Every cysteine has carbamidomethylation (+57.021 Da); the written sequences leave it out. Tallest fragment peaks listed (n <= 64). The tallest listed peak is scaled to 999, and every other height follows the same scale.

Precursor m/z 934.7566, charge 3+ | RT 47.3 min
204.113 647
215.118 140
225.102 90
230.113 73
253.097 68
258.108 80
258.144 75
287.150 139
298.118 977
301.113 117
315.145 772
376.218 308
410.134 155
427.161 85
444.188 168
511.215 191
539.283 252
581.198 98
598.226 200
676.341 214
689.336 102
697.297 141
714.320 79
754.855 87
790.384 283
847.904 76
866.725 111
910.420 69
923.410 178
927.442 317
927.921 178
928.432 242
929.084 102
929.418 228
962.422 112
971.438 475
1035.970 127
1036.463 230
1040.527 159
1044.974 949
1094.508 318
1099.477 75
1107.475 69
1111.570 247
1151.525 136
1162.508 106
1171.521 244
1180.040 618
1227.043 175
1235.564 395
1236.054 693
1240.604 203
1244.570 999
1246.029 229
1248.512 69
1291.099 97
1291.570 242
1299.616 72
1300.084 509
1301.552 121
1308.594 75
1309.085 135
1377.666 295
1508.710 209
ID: WQEGNVFSCSVMHEALHNHYTQK - leaning; else WQQ(deam)GNVFSCSVMHEALHNHYTQK - doubtful
More than one peptide fits the precursor and some of the fragments.
Measured neutral mass: 2801.248 Da
Ions assigned, taking the likeliest candidate: TQ internal 230.113, QE internal 258.108, y_2-NH3 258.144, a_2 287.150, b_2-NH3 298.118, EGN internal 301.113, b_2 315.145, y_3 376.218, b_3-NH3 427.161, b_3 444.188, y_4 539.283, b_5-NH3 598.226, y_5 676.341, y_11++ 689.336, b_6-NH3 697.297, b_6 714.320, y_12++ 754.855, y_6 790.384, y_14++ 847.904, y_7-NH3 910.420, y_7 927.442, y_15++ 927.921, prec-NH3+++ 929.084, prec-NH3+++ iso1 929.418, y_16++ 971.438, y_17-H2O++ 1035.970, y_17-NH3++ 1036.463, y_8 1040.527, y_17++ 1044.974, y_18++ 1094.508, y_9 1111.570, y_19++ 1151.525, y_20-NH3++ 1171.521, y_20++ 1180.040, y_21-H2O++ 1235.564, y_21-NH3++ 1236.054, y_10 1240.604, y_21++ 1244.570, y_22-NH3++ 1300.084, y_22++ 1308.594, y_22++ iso1 1309.085, y_11 1377.666, y_12 1508.710

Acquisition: organism=Homo sapiens. The sample: material: serum antibodies; extract: desmoglein affinity-purified (bound) fraction; method: LC-MS/MS, Q Exactive Plus. Enzyme used for proteolysis: trypsin. Fragmentation was carried out by HCD.